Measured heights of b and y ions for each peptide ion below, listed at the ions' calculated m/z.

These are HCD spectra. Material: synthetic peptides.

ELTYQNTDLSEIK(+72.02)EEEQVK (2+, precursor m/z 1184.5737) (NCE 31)
147.113;279 "y1"
243.134;349 "b2"
246.181;240 "y2"
344.182;725 "b3"
374.240;420 "y3"
503.282;297 "y4"
632.325;682 "y5"
635.304;269 "b5"
749.346;75 "b6"
761.368;686 "y6"
850.394;93 "b7"
931.455;64 "y15++"
933.436;54 "b15++"
961.484;999 "y7"
965.421;70 "b8"
1012.987;17 "y16++"
1063.510;6 "y17++"
1074.568;462 "y8"
1078.505;136 "b9"
1111.521;51 "b18++"
1165.537;34 "b10"
1203.610;390 "y9"
1290.642;921 "y10"
1294.580;54 "b11"
1403.726;332 "y11"
1407.664;57 "b12"
1518.753;341 "y12"
1619.801;239 "y13"
1733.844;320 "y14"
1861.903;25 "y15"

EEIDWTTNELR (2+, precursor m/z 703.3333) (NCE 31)
175.119;317 "y1"
259.092;640 "b2"
288.203;234 "y2"
316.672;14 "y5++"
367.196;51 "y6++"
372.177;64 "b3"
417.246;70 "y3"
460.235;6 "y7++"
487.203;55 "b4"
531.289;171 "y4"
632.336;533 "y5"
673.283;43 "b5"
733.384;999 "y6"
875.378;4 "b7"
919.463;576 "y7"
1034.490;496 "y8"
1118.464;2 "b9"
1147.574;260 "y9"

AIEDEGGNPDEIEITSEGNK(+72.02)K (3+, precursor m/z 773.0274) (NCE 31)
147.113;206 "y1"
185.128;460 "b2"
314.171;130 "b3"
347.229;291 "y2"
367.688;28 "y6++"
418.211;75 "y7++"
429.198;187 "b4"
461.272;63 "y3"
474.753;9 "y8++"
518.293;389 "y4"
558.241;85 "b5"
615.262;46 "b6"
647.336;155 "y5"
672.284;59 "b7"
734.368;729 "y6"
766.378;73 "y13++"
786.326;220 "b8"
835.416;999 "y7"
880.421;8 "y16++"
883.379;45 "b9"
948.500;535 "y8"
1002.456;25 "y18++"
1077.542;415 "y9"
1085.985;6 "b20++"
1127.449;236 "b11"
1190.626;39 "y10"
1240.533;67 "b12"
1319.669;32 "y11"
1369.575;58 "b13"
1531.749;20 "y13"

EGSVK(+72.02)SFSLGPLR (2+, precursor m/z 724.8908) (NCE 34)
175.119;152 "y1"
187.071;43 "b2"
274.103;100 "b3"
288.203;24 "y2"
373.172;16 "b4"
385.256;78 "y3"
442.277;245 "y4"
504.256;13 "b9++"
538.809;27 "y9++"
555.361;96 "y5"
642.393;239 "y6"
789.462;306 "y7"
876.494;999 "y8"
1076.610;635 "y9"
1175.678;64 "y10"

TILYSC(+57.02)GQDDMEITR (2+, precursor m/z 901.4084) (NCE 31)
175.119;484 "y1"
215.139;999 "b2"
276.167;580 "y2"
328.223;449 "b3"
389.251;73 "y3"
491.286;129 "b4"
518.293;68 "y4"
578.318;15 "b5"
612.753;42 "y10++"
649.334;193 "y5"
656.269;20 "y11++"
764.361;136 "y6"
794.343;22 "y13++"
795.371;133 "b7"
879.388;157 "y7"
1064.468;456 "y9"
1224.498;78 "y10"
1311.530;645 "y11"
1474.594;192 "y12"
1587.678;42 "y13"
1700.762;48 "y14"

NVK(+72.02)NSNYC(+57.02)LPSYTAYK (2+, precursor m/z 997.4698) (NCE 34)
147.113;148 "y1"
214.119;124 "b2"
310.176;177 "y2"
381.213;162 "y3"
414.235;332 "b3"
482.261;185 "y4"
645.324;60 "y5"
829.409;999 "y7"
942.493;194 "y8"